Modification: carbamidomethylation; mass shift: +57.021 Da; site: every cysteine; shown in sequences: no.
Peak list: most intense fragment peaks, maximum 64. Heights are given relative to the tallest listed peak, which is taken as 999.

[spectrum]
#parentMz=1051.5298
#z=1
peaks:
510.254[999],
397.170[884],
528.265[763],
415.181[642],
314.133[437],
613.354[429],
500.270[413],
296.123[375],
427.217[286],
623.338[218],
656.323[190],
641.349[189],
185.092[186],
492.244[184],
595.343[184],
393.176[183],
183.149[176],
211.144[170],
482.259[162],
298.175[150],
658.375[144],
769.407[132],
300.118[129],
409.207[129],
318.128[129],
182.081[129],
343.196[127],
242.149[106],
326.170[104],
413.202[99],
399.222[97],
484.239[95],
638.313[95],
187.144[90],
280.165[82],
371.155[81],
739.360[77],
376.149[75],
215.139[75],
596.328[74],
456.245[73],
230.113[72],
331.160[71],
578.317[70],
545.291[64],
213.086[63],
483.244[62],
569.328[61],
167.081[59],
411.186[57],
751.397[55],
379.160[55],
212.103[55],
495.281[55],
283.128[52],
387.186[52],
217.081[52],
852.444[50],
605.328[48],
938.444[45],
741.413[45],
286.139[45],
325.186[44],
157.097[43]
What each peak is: 182.08 = y1, 183.15 = a2, 211.14 = b2, 283.13 = y2, 296.12 = internal PSE-H2O, 298.18 = b3, 300.12 = internal SET-H2O, 314.13 = internal PSE, 318.13 = internal SET, 325.19 = internal TIQ-H2O, 343.20 = internal TIQ, 393.18 = y3-H2O, 399.22 = a4, 409.21 = b4-H2O, 411.19 = y3, 415.18 = internal PSET, 427.22 = b4, 500.27 = a5, 510.25 = b5-H2O, 528.27 = b5, 613.35 = a6, 623.34 = b6-H2O, 641.35 = b6, 656.32 = internal PSETIQ, 741.41 = a7, 751.40 = b7-H2O, 769.41 = b7, 852.44 = b8-H2O, 938.44 = y8
Candidates:
#1 LPSETIQTY	high, 99%
Formula: C47H74N10O17 | Intensity explained: 64% | Protein match: Lysine-rich coiled-coil protein 1 (KRCC1, Q9NPI7) | Position in protein: 63-71 | Order not fixed by the main ion series: none

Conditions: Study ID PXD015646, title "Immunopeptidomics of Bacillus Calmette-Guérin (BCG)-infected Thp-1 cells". Experimental condition: organism: Homo sapiens infected with Mycobacterium bovis BCG; strain: THP-1; material: macrophage-like cells (PMA-differentiated); treatment: infection with BCG-GFP; extract: HLA class I-bound peptides (W6/32 immunoprecipitation); fraction: pooled odd HPLC fractions. No protease step here; the peptides were measured undigested. MS/MS acquired on Orbitrap Fusion Lumos.